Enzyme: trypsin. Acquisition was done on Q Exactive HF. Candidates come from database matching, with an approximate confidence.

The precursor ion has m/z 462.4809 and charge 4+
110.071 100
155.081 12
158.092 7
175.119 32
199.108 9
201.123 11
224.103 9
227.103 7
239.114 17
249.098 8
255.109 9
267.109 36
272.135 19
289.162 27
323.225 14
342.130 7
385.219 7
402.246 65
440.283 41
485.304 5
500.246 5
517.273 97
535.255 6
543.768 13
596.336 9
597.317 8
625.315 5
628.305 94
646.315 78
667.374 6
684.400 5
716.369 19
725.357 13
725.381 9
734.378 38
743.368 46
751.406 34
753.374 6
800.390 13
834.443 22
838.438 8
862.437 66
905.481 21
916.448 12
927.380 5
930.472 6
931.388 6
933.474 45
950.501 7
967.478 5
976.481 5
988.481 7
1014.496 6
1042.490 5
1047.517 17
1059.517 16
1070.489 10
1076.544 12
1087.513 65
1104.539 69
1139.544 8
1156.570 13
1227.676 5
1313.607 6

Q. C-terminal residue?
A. R = arginine.

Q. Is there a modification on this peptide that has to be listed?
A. Yes, modified as follows: a TMTpro tag on the N-terminus.

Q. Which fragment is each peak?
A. [(175.12, "y1"), (289.16, "y2"), (402.25, "y3"), (517.27, "y4"), (646.32, "y5"), (743.37, "y6"), (800.39, "y7"), (734.38, "b3"), (862.44, "b4"), (933.47, "b5"), (1047.52, "b6"), (1104.54, "b7"), (158.09, "y1-NH3"), (272.14, "y2-NH3"), (385.22, "y3-NH3"), (500.25, "y4-NH3"), (628.31, "y5-H2O"), (725.36, "y6-H2O"), (716.37, "b3-H2O"), (916.45, "b5-NH3"), (1087.51, "b7-NH3"), (543.77, "b7-H2O 2+"), (1313.61, "b9-NH3"), (834.44, "a4"), (905.48, "a5"), (1076.54, "a7"), (155.08, "GP internal"), (199.11, "PE-CO internal"), (227.10, "PE internal"), (342.13, "PED internal"), (110.07, "imm(H)")]

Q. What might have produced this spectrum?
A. (tmtpro)-HEYQANGPEDLNR (very strong, 99%)